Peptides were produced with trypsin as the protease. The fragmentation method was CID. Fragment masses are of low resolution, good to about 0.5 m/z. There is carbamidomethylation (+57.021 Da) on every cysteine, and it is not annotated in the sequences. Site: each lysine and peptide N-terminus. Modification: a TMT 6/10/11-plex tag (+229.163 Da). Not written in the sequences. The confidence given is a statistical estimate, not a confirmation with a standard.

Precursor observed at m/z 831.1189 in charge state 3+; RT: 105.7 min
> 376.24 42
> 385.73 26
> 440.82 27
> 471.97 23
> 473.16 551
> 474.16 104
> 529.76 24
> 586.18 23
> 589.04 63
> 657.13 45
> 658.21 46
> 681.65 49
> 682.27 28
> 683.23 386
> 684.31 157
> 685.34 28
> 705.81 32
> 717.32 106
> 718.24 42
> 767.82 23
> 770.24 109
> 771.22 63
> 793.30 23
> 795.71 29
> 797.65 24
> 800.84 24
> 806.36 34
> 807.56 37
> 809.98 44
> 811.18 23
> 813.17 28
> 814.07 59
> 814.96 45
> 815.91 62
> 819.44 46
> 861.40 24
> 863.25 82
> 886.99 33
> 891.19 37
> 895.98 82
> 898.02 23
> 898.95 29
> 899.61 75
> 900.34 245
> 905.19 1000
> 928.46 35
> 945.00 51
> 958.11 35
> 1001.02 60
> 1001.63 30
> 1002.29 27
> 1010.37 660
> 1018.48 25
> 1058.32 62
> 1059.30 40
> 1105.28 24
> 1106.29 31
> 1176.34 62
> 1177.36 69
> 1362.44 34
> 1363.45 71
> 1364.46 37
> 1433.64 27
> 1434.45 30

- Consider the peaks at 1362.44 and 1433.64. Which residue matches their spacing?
  The gap equals 71.20 and corresponds to alanine (A), which has a residue mass of 71.04.

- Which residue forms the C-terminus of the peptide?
  Lysine (K)

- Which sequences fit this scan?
  QSLAESLFAWACQSPLPK, 0.99

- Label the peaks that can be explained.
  {"y2": 473.16, "y3": 586.18, "y4": 683.23, "y5": 770.24, "y9^2": 658.21, "b9": 1176.34, "b10": 1362.44, "b10^2": 681.65, "b11": 1433.64, "b11^2": 717.32, "b13^2": 861.40, "b14^2": 905.19, "b16^2": 1010.37, "b14-18^2": 895.98, "y2 13C": 474.16, "y4 13C": 684.31, "y5 13C": 771.22, "b11 13C": 1434.45}

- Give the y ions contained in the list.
  y2, y3, y4, y5 and y9.

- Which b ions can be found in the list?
  b9, b10, b11, b13, b14 and b16.

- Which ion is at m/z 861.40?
  m/z 861.40 is assigned as b13^2, that is, the first 13 residues (QSLAESLFAWACQ), charge 2+.

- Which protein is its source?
  MKIAA0225 protein (Nup205, Q6ZQG1), residues 285 to 302.